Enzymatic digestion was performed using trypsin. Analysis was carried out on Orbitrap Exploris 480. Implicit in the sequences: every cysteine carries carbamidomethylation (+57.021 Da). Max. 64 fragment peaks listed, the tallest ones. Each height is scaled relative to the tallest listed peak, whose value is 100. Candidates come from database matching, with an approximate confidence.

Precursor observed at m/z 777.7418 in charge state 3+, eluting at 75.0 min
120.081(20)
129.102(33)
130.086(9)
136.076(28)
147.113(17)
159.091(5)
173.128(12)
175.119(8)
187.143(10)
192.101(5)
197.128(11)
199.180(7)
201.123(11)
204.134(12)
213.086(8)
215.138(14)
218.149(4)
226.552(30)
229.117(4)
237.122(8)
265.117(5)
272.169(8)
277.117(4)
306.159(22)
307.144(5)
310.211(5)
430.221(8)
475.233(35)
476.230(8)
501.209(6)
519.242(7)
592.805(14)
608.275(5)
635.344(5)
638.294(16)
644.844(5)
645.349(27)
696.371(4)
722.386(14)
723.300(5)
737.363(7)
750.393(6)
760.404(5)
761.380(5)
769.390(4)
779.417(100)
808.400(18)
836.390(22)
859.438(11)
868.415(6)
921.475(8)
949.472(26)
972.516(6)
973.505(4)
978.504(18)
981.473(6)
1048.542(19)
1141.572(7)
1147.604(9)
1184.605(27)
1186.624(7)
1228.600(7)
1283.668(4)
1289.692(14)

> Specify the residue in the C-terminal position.
K, that is, lysine.

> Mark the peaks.
m/z 147.113: y1 +K
m/z 204.134: y2 +G
m/z 635.344: y6
m/z 722.386: y7 +S
m/z 859.438: y8 +H
m/z 430.221: y8^2
m/z 972.516: y9 +I
m/z 1184.605: y11 +PD
m/z 592.805: y11^2
m/z 1283.668: y12 +V
m/z 608.275: b7
m/z 723.300: b8 +D
m/z 836.390: b9 +I
m/z 949.472: b10 +L
m/z 475.233: b10^2
m/z 1048.542: b11 +V
m/z 1147.604: b12 +V
m/z 129.102: y1-H2O
m/z 130.086: y1-NH3
m/z 921.475: a10
m/z 120.081: immonium F

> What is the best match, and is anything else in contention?
GDVAGHADILVVPDIHSGNFLGK
Assignment confidence: secure, 99%
Other contenders: n/a
Likely also present: ITLSYGIAVYPACK, charge 2, m/z 778.41; its peaks: b2 215.138, y2 307.144, y5 638.294, y6 737.363, y7 808.400, y9 978.504, y10 1141.572, y11 1228.600